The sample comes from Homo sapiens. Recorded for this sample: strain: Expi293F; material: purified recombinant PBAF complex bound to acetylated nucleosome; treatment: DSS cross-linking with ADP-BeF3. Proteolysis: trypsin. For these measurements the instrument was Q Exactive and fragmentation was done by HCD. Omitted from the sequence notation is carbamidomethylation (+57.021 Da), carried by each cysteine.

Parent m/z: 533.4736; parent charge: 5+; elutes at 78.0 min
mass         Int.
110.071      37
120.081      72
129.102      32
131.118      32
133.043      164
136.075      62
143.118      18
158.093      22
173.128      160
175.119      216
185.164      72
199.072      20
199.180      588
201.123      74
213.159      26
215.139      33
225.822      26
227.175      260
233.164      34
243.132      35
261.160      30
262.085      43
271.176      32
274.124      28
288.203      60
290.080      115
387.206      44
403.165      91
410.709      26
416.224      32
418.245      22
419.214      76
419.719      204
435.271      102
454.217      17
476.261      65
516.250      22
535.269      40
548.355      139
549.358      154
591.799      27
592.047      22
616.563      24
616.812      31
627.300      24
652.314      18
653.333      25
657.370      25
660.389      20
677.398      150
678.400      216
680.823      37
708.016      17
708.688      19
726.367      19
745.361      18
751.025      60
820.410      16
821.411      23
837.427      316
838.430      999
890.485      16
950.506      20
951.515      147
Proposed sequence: SLVIELDKELYGPDN[+0.9840]HLVEWHR (70%); other (30%)
Explained peaks: 110.071 [imm(H)], 136.075 [imm(Y)], 158.093 [y1-NH3], 173.128 [a2], 175.119 [y1], 201.123 [b2], 454.217 [y11³⁺], 627.300 [y4], 652.314 [y10²⁺], 680.823 [y11²⁺], 708.016 [y17³⁺], 726.367 [y5], 751.025 [y18³⁺]